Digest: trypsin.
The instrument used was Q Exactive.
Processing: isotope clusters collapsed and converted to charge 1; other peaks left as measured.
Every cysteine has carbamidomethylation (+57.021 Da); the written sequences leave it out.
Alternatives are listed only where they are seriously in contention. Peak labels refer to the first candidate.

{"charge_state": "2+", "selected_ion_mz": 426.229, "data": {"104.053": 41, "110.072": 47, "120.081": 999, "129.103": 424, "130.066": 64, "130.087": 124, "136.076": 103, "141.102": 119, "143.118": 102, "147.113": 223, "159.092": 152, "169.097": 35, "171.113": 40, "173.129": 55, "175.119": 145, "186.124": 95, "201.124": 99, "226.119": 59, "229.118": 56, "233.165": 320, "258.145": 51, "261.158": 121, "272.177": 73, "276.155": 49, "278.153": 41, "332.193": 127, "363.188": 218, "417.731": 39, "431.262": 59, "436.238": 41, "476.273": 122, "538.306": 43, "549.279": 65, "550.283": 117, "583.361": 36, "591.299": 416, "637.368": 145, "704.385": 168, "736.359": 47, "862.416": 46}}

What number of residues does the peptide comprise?
7 residues in total.

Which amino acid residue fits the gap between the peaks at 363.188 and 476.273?
Subtraction gives 113.085, which matches the residue mass of leucine or isoleucine (L/I) (113.084).

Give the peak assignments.
* 147.113 = y1 +K
* 276.155 = y2 +E
* 363.188 = y3 +S
* 476.273 = y4 +I
* 591.299 = y5 +D
* 704.385 = y6 +L
* 261.158 = b2 +FL
* 129.103 = y1-18
* 130.087 = y1-17
* 258.145 = y2-18
* 233.165 = a2
* 173.129 = int IS-28
* 201.124 = int IS
* 229.118 = int LD
* 120.081 = immonium F

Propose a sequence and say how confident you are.
FLDISEK
Probability correct: 99%
Other possibilities: nothing close

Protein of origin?
IFT80/172/WDR35 TPR domain-containing protein (Tb10.70.6920, Q38CC3), residues 1605 to 1611; it is shared, with other genes numbering 1.

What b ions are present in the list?
b2.

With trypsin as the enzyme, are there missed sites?
No missed sites.